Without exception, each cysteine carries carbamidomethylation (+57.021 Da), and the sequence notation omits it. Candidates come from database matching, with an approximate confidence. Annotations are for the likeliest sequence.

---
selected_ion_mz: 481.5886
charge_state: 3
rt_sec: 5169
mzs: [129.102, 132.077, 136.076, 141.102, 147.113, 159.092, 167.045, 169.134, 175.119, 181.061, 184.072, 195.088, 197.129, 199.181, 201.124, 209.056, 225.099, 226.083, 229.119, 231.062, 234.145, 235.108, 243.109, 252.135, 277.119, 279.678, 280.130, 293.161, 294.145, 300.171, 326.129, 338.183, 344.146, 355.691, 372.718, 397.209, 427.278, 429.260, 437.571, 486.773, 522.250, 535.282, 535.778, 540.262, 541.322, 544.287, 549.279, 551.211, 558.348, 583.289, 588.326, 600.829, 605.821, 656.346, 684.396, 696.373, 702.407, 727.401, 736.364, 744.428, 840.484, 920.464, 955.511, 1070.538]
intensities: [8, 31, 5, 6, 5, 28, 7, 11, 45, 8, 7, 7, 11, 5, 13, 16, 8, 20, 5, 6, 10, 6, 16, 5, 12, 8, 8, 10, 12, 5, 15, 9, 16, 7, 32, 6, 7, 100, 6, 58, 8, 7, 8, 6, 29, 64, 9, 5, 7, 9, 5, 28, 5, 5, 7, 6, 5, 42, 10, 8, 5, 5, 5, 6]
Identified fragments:
- 159.092: immonium W
- 175.119: y1
- 201.124: int ID-CO
- 225.099: b2-H2O
- 226.083: b2-NH3
- 229.119: int ID
- 231.062: int DD
- 243.109: b2
- 279.678: y4 2+
- 300.171: int IW
- 338.183: b3-H2O
- 344.146: int IDD
- 372.718: y5 2+
- 427.278: y3-NH3
- 429.260: y6 2+
- 486.773: y7 2+
- 535.282: y8-H2O 2+
- 535.778: y8-NH3 2+
- 541.322: y4-NH3
- 544.287: y8 2+
- 558.348: y4
- 600.829: y9 2+
- 656.346: y10-NH3 2+
- 727.401: y5-NH3
- 744.428: y5
- 840.484: y6-NH3
- 955.511: y7-NH3
- 1070.538: y8-NH3
Peptide call: NQIDDIWNLRR, very high
Mods: none; Elemental formula: C62H99N21O19; Calculated monoisotopic mass: 1441.7426 Da; Share of listed intensity explained: 66%; Bond coverage: 7 of 10; Protein: Transcription termination factor Rho (rho, Q8RG42); Location: 365-375; Protein's organism: Fusobacterium nucleatum; Precursor neutral mass: 1441.744 Da; Order taken from the database: N1-Q2, N8-R10
Probably co-isolated: MGHITLASPVSHIWYSK, 4+, precursor 482.50. Ions: y1 147.113, y2 234.145, b3 326.129, y3 397.209, b5 540.262, y4 583.289, y5 696.373, y7 920.464

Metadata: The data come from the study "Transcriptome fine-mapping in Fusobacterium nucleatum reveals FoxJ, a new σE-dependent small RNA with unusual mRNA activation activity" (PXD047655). The sample was taken from Fusobacterium nucleatum subsp. nucleatum ATCC 23726. Sample conditions: strain: ATCC 23726; material: cells; genome: NZ_CP028109.1. Protein cleavage by trypsin. Mass spectrometer: Orbitrap Fusion. Fragmentation method: HCD.